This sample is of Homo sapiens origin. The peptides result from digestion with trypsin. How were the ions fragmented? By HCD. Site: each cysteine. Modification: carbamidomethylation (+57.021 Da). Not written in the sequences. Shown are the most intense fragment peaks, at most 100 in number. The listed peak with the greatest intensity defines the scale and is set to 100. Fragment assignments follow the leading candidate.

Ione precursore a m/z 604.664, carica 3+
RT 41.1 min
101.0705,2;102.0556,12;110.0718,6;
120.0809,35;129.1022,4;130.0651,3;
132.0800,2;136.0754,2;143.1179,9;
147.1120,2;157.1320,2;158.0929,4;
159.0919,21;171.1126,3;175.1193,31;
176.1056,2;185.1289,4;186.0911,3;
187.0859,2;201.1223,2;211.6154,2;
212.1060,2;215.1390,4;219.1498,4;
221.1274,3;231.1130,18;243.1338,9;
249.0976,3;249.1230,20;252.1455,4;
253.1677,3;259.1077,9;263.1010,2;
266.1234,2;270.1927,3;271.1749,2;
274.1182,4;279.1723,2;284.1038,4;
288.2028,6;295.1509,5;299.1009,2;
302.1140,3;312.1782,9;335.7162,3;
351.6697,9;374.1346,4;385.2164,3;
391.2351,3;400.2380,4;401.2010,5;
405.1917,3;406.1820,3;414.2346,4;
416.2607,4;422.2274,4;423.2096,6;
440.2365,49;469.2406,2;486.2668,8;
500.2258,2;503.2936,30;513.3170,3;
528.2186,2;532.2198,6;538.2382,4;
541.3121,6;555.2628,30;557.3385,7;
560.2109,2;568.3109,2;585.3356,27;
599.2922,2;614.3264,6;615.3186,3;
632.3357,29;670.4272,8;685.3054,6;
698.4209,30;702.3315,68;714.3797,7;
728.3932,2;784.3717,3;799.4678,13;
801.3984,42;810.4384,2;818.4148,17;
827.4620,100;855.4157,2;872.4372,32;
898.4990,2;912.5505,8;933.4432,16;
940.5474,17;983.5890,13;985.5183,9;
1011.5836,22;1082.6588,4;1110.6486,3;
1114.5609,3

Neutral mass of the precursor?
In daltons, 1810.970, from (m/z − 1.00728) × 3.

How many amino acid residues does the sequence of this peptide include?
15 amino acid residues.

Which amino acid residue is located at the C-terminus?
It is arginine (R).

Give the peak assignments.
mz,ion
175.1193,y1+ +R
312.1782,y2+ +H
440.2365,y3+ +Q
555.2628,y4+ +D
702.3315,y5+ +F
351.6697,y5++
801.3984,y6+ +V
401.2010,y6++
872.4372,y7+ +A
985.5183,y8+ +L
1114.5609,y9+ +E
614.3264,y10++ +L
714.3797,y12++ +TV
270.1927,b2+ +LR
385.2164,b3+ +D
486.2668,b4+ +T
585.3356,b5+ +V
698.4209,b6+ +L
827.4620,b7+ +E
414.2346,b7++
940.5474,b8+ +L
1011.5836,b9+ +A
1110.6486,b10+ +V
158.0929,y1-NH3+
295.1509,y2-NH3+
422.2274,y3-H2O+
423.2096,y3-NH3+
212.1060,y3-NH3++
538.2382,y4-NH3+
685.3054,y5-NH3+
784.3717,y6-NH3+
855.4157,y7-NH3+
253.1677,b2-NH3+
469.2406,b4-NH3+
568.3109,b5-NH3+
810.4384,b7-NH3+
557.3385,a5+
670.4272,a6+
799.4678,a7+
912.5505,a8+
983.5890,a9+
1082.6588,a10+
143.1179,int AV-CO
157.1320,int LA-CO
171.1126,int AV
185.1289,int LA
201.1223,int TV
215.1390,int LE-CO
243.1338,int LE
263.1010,int FD
266.1234,int QH
528.2186,int FDQH
101.0705,imm. Q
102.0556,imm. E
110.0718,imm. H
120.0809,imm. F

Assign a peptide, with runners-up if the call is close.
LRDTVLELAVFDQHR
Reliability: 0.99
Further peaks fit a co-eluting peptide: EFDWESQLR, charge 2, m/z 605.28; its peaks: y2+ 288.2028, y3+ 416.2607, y4+ 503.2936, y5+ 632.3357, y6+ 818.4148, y7+ 933.4432